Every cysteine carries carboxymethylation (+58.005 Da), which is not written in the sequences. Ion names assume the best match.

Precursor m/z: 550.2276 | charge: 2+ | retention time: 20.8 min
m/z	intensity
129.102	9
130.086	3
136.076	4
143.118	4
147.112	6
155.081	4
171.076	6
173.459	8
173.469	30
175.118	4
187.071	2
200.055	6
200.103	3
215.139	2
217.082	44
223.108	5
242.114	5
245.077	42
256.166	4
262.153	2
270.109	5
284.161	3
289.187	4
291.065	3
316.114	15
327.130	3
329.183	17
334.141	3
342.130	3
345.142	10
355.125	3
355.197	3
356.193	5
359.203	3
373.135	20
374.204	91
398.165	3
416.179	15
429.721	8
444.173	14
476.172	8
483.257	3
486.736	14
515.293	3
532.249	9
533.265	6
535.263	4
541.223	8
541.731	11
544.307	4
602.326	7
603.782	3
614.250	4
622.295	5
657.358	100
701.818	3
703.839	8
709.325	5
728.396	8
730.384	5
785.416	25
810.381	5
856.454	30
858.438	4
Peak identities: y1 +R (175.118) | y2 +S (262.153) | y4 +SW (535.263) | y5 +S (622.295) | y6 +S (709.325) | y7 +T (810.381) | precursor-H2O^2+ (541.223)
Best hit: QCTSSSWSR, fairly confident, 90%
Chemical formula: C43H66N14O18S
Monoisotopic mass: 1098.4400 Da
Share of listed intensity explained: 5%
Bond coverage: 6 of 8
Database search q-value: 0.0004

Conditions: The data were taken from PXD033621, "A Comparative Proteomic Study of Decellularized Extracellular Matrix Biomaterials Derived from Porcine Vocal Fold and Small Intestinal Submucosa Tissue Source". Sample source (organism): Sus scrofa. Sample conditions: material: vocal fold; treatment: native (not decellularized). Proteins were subjected to digestion with trypsin. Spectra were acquired on Orbitrap Fusion.